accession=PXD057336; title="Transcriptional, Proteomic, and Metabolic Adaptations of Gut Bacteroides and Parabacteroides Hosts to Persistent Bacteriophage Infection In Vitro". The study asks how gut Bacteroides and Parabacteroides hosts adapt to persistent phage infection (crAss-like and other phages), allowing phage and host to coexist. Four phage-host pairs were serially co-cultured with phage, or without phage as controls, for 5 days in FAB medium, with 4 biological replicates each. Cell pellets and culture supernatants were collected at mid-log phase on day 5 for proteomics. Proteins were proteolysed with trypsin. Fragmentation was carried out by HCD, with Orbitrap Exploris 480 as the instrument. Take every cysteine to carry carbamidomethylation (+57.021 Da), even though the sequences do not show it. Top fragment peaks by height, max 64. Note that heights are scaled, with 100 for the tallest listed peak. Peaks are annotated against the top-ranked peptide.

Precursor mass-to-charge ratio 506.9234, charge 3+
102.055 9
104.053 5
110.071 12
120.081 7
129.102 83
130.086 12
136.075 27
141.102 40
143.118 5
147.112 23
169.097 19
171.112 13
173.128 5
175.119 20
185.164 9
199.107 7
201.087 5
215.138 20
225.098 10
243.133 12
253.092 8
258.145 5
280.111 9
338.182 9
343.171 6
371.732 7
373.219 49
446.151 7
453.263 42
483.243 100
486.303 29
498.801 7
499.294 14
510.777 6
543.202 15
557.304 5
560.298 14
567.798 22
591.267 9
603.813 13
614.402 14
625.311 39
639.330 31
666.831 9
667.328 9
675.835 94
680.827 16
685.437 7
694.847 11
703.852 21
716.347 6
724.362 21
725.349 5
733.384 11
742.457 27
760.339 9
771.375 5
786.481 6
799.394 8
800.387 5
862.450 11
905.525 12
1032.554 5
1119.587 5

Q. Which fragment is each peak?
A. 175.119 is y1 +R; 373.219 is y3 +PT; 486.303 is y4 +L; 614.402 is y5 +K; 685.437 is y6 +A; 742.457 is y7 +G; 371.732 is y7++; 905.525 is y8 +Y; 453.263 is y8++; 510.777 is y9++ +D; 567.798 is y10++ +N; 625.311 is y11++ +D; 675.835 is y12++ +T; 724.362 is y13++ +P; 483.243 is y13+++; 169.097 is b2 +AP; 666.831 is y12-H2O++; 667.328 is y12-NH3++; 141.102 is a2; 171.112 is internal PT-CO; 199.107 is internal PT; 446.151 is internal TDND; 543.202 is internal PTDND; 136.075 is imm(Y)

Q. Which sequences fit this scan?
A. APTDNDYGAKLPTR
Conf.: 99%